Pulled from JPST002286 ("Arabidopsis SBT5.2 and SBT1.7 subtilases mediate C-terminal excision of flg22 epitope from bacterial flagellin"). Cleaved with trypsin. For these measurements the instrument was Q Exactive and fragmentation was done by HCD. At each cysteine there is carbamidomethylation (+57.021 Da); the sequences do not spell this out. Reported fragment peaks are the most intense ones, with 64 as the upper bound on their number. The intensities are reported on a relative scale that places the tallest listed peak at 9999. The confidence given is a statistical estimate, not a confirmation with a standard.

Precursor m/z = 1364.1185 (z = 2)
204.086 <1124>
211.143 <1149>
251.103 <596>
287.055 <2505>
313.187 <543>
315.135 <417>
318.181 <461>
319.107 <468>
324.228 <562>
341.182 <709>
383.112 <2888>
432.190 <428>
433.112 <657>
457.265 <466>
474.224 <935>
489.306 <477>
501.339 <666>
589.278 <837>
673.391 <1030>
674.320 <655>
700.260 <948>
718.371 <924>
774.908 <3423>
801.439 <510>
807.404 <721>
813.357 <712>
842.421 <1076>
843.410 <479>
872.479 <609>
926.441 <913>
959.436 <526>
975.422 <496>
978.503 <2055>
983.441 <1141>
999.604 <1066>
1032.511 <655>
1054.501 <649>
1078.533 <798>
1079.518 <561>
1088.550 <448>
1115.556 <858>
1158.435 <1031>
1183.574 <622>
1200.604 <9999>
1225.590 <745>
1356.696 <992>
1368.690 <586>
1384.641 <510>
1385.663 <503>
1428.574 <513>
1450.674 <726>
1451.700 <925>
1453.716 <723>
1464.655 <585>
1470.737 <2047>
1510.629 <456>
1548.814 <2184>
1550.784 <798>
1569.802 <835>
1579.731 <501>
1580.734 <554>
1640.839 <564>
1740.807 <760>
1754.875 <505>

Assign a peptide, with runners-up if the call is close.
ASCLMCSYNAVNGVPACAQGDLLQK, 0.99

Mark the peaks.
ion	m/z
y4	501.34
y6	673.39
y7	801.44
y8	872.48
y9	1032.51
y11	1200.60
y13	1356.70
y14	1470.74
y15	1569.80
y16	1640.84
y17	1754.88
b3	319.11
b4	432.19
b10	1158.44
b13	1428.57
y11-NH3	1183.57
y14-NH3	1453.72